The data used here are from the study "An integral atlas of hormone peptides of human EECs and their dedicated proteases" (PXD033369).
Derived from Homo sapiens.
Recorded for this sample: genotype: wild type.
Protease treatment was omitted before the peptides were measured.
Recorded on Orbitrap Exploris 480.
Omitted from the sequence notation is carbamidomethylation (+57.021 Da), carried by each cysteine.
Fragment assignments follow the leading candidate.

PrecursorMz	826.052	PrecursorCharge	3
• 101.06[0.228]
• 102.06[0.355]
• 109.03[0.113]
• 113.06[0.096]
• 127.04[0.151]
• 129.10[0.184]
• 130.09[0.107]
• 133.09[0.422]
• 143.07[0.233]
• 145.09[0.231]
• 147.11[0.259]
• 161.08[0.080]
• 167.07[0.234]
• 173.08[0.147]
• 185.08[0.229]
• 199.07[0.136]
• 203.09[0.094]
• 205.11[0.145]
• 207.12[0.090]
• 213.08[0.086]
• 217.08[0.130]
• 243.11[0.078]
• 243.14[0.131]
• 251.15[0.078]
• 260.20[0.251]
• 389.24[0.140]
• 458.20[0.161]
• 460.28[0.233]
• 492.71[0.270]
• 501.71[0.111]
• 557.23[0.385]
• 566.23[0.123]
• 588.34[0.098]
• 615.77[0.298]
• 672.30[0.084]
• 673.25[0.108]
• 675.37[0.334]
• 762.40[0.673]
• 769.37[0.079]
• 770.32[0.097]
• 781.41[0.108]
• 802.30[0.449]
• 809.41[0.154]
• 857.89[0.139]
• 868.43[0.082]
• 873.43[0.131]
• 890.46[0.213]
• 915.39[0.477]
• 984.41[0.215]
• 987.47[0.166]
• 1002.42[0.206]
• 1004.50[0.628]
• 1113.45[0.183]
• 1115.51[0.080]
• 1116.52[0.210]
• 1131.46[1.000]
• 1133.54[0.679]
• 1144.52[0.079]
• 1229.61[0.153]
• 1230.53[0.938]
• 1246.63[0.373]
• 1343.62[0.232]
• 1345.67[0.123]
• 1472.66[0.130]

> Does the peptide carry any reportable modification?
No.

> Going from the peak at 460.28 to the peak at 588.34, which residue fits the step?
The distance between the peaks is 128.06, which fits the residue mass of glutamine (Q), 128.06.

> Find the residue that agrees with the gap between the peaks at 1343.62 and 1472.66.
Subtraction gives 129.04, which matches the residue mass of glutamate (E) (129.04).

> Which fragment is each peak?
y1 +K at 147.11 | y2 +L at 260.20 | y3 +E at 389.24 | y4 +A at 460.28 | y5 +Q at 588.34 | y6 +S at 675.37 | y7 +S at 762.40 | y8 +Q at 890.46 | y9 +N at 1004.50 | y10 +E at 1133.54 | y11 +L at 1246.63 | b7 at 802.30 | b8 +L at 915.39 | b8++ at 458.20 | b9 +S at 1002.42 | b9++ at 501.71 | b10 +E at 1131.46 | b10++ at 566.23 | b11 +V at 1230.53 | b11++ at 615.77 | b12 +L at 1343.62 | b13 +E at 1472.66 | b15++ +NQ at 857.89 | y1-H2O at 129.10 | y1-NH3 at 130.09 | y8-NH3 at 873.43 | y9-NH3 at 987.47 | y10-NH3 at 1116.52 | y11-NH3 at 1229.61 | b9-H2O at 984.41 | b9-H2O++ at 492.71 | b10-H2O at 1113.45 | b10-H2O++ at 557.23 | internal SE-H2O at 199.07 | internal SE at 217.08 | internal NQ at 243.11 | imm. E at 102.06

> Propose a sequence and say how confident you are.
HSGFEDELSEVLENQSSQAELK
Est. probability: 99%

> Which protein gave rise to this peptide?
Chromogranin-A (CHGA, P10645), residues 97 to 118.